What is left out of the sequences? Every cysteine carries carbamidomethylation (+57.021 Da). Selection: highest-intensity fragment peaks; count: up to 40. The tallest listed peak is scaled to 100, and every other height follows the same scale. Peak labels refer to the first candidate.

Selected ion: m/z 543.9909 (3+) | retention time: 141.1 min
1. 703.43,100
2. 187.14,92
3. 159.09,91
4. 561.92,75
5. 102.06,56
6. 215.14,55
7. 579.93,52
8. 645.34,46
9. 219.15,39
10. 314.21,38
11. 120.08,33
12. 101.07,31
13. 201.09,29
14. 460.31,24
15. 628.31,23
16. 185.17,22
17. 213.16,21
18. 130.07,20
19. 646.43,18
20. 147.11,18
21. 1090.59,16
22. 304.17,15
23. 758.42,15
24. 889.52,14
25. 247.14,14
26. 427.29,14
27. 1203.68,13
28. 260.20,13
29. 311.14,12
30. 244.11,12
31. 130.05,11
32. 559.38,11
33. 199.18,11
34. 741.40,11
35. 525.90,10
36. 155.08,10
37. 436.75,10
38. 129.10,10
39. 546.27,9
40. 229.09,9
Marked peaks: y1 +K = 147.11 | y2 +L = 260.20 | y3²⁺ +L = 187.14 | y4 +S = 460.31 | y5 +V = 559.38 | y7 +GS = 703.43 | y8 +W = 889.52 | y11 +GSG = 1090.59 | y12 +L = 1203.68 | b2 +TL = 215.14 | b3 +V = 314.21 | b4 +I = 427.29 | y1-H2O = 129.10 | y8-NH3²⁺ = 436.75 | LV-CO internal = 185.17 | LV internal = 213.16 | GW internal = 244.11 | W immonium = 159.09
Candidate: TLVILGSGWGSVSLLK, high
PTMs: none; Calculated mass: 1628.9501 Da; Mass error: +0.4 ppm; Share of listed intensity explained: 51%; Bond coverage: 11 of 15; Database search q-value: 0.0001; Source protein: External NADH-ubiquinone oxidoreductase 1, mitochondrial (NDE1, P40215); Protein positions: 114-129; Measured neutral mass: 1628.951 Da; Residues whose order the peaks leave open: T1-L2, G6-G8, G10-S11

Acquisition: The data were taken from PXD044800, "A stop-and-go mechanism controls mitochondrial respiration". The sample material stems from Saccharomyces cerevisiae. Sample details: material: mitochondria. Protease: trypsin. For these measurements the instrument was Orbitrap Exploris 480.